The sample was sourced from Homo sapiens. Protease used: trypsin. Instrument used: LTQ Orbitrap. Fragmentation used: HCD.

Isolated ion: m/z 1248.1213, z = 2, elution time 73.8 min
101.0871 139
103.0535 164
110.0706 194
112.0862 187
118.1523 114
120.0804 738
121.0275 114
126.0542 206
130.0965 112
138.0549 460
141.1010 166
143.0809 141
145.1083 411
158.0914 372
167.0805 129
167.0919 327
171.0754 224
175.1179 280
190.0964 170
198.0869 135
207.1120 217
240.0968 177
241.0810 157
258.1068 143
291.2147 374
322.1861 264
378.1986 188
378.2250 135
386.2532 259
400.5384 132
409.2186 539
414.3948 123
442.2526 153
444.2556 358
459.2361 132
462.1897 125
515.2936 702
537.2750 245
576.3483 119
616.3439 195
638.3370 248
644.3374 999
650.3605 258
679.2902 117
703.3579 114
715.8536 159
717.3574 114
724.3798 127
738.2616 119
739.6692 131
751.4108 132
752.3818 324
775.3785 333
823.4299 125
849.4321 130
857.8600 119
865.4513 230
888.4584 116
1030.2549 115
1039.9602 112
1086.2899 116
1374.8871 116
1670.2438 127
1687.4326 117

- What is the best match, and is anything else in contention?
  1) (itraq4)-LQEEMLQREEAENTLQSFR [near certain]

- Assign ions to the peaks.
  112.0862: R-17 immonium, 120.0804: F immonium, 145.1083: whole tag, 158.0914: y1-17, 175.1179: y1, 322.1861: y2, 386.2532: b2, 409.2186: y3, 515.2936: b3, 537.2750: y4, 616.3439: a4, 644.3374: b4, 650.3605: y5, 715.8536: b10^2, 751.4108: y6, 775.3785: b5, 865.4513: y7, 888.4584: b6

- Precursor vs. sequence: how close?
  That is an error of +1.5 ppm, since the calculated m/z is 1248.1195.

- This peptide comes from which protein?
  Vimentin (VIM, P08670), residues 189 to 207.

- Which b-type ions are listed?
  b2, b3, b4, b5, b6 and b10.